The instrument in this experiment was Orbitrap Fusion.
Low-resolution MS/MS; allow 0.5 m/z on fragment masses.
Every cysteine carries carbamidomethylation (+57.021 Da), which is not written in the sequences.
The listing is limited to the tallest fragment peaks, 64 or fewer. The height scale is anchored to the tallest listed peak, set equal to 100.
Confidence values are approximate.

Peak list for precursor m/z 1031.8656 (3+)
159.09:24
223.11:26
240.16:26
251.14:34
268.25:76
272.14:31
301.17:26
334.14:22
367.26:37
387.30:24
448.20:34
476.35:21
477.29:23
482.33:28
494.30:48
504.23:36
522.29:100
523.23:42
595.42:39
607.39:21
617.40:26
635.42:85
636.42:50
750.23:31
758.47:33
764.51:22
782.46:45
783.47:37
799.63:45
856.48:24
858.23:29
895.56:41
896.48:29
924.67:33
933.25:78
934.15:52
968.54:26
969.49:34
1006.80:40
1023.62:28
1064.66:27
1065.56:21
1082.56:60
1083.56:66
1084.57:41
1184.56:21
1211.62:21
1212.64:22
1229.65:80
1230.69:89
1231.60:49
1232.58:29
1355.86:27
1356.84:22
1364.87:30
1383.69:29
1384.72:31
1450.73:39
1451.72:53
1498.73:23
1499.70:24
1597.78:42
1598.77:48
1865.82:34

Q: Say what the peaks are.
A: 268.25 -> y2 +IK[Label:13C(6)15N(2)], 367.26 -> y3 +V, 482.33 -> y4 +D, 595.42 -> y5 +L, 758.47 -> y6 +Y, 895.56 -> y7 +H, 1023.62 -> y8 +Q, 1450.73 -> y12, 1597.78 -> y13 +F, 799.63 -> y13 2+, 933.25 -> y16 2+ +PGI, 1006.80 -> y17 2+ +F, 858.23 -> y21 3+, 272.14 -> b3 +EAA, 522.29 -> b5 +LH, 635.42 -> b6 +I, 782.46 -> b7 +F, 968.54 -> b8 +W, 1082.56 -> b9 +N, 1229.65 -> b10 +F, 1383.69 -> b12 +PG, 504.23 -> b5-H2O, 617.40 -> b6-H2O, 764.51 -> b7-H2O, 1064.66 -> b9-H2O, 1211.62 -> b10-H2O, 1212.64 -> b10-NH3, 607.39 -> a6, 159.09 -> immonium W, 523.23 -> b5 iso1, 896.48 -> y7 iso1, 1384.72 -> b12 iso1, 1598.77 -> y13 iso1

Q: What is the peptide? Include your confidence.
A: EAALHIFWNFPGIFGNQQQHYLDVIK[Label:13C(6)15N(2)]
Assignment confidence: 99%

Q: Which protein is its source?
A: Importin-5 (IPO5, O00410), residues 149 to 174.

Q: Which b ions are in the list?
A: b3, b5, b6, b7, b8, b9, b10 and b12.

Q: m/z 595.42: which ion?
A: m/z 595.42 is due to y5, that is, the last 5 residues (LDVIK), charge 1+.